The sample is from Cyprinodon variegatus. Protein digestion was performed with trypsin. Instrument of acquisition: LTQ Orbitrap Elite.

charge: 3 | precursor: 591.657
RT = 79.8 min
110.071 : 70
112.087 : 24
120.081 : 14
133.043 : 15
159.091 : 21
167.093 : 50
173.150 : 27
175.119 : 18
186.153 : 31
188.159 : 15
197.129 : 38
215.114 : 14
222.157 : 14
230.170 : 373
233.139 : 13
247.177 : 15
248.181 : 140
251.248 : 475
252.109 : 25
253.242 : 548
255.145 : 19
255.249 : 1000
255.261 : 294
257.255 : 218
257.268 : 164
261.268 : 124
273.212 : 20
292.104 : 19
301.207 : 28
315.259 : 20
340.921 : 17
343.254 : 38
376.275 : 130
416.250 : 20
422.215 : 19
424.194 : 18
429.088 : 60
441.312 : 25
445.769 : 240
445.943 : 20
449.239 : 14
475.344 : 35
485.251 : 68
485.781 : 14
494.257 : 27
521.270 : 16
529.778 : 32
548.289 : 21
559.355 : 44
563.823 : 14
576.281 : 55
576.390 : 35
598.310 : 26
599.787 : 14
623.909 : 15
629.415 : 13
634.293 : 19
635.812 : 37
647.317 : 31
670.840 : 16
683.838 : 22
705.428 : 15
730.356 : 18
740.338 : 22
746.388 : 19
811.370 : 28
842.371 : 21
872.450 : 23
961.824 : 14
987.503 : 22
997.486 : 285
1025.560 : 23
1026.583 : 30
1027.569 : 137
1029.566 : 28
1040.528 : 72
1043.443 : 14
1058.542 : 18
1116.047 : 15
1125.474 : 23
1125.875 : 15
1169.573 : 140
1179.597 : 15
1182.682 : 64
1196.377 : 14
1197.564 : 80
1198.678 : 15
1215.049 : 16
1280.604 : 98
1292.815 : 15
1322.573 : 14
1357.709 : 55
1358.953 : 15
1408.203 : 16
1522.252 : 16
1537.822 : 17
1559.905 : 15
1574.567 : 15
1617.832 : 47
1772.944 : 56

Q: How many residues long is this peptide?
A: Residue count: 11.

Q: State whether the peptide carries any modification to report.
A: Yes. The peptide carries the following: a TMT 6/10/11-plex tag on the N-terminus, carbamidomethylation on C2, carbamidomethylation on H6 and a TMT 6/10/11-plex tag on K11.

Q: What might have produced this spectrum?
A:
  [TMT6plex]-WC[Carbamidomethyl]AVGH[Carbamidomethyl]AETVK[TMT6plex] - probable, 90%

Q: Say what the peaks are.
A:
mz,ion
230.170,whole tag
997.486,b6
1169.573,a8
1027.569,y7
376.275,y1
1280.604,b9-18
1197.564,b8
110.071,H immonium
1772.944,parent
576.281,b2
1357.709,y10
475.344,y2
576.390,y3
647.317,b3
159.091,W immonium
548.289,a2
416.250,b1
746.388,b4
670.840,y10-17^2
705.428,y4
133.043,C(cam) immonium
485.781,y6^2
563.823,y8^2

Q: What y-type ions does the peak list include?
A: y1, y2, y3, y4, y6, y7, y8 and y10.

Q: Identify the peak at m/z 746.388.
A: The peak at m/z 746.388 is assigned to b4, which represents the first 4 residues (WCAV), charge 1+.

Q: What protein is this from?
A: Serotransferrin (A0A3Q2DRA0), residues 342 to 352.